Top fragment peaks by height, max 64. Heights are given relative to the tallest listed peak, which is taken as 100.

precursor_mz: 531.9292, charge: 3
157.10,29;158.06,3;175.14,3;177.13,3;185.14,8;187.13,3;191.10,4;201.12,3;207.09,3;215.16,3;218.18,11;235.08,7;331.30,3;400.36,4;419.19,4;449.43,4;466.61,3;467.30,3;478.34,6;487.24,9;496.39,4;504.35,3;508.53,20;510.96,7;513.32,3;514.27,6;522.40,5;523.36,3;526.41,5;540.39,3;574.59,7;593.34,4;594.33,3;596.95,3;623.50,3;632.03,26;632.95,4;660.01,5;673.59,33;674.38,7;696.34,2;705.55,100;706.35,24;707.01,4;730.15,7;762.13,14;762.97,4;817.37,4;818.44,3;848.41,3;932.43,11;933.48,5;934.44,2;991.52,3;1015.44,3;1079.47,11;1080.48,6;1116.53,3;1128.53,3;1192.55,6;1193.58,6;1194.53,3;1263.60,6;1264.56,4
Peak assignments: 218.18: y2, 331.30: y3, 478.34: y4, 593.34: y5, 991.52: y8, 496.39: y8^2, 574.59: y9^2, 632.03: y10^2, 705.55: y11^2, 762.13: y12^2, 508.53: y12^3, 185.14: b2, 1116.53: b9, 1263.60: b10, 201.12: y2-NH3, 487.24: y8-H2O^2, 157.10: a2, 1264.56: b10 M+1
Likeliest peptide: ALM[Oxidation]DRPWDDFIAK, probability 0.99
Mods: oxidation on M3 | Chemical formula: C72H108N18O21S | Mass error: +0.0 ppm | Backbone bonds with an ion: 9 of 12 | Order not shown by the fragments: P6-D8, A12-K13

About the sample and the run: Recorded for this sample: organism: enrichment culture (Acetobacterium wieringae and Comamonas sp.); material: cells; medium: H2/bicarbonate minimal medium; treatment: no isoprene; time: 10 days. Proteins were digested with trypsin. The measurements used Orbitrap Fusion Lumos as the mass spectrometer and HCD for fragmentation. Fragments were measured at unit resolution, so match them within 0.5 m/z.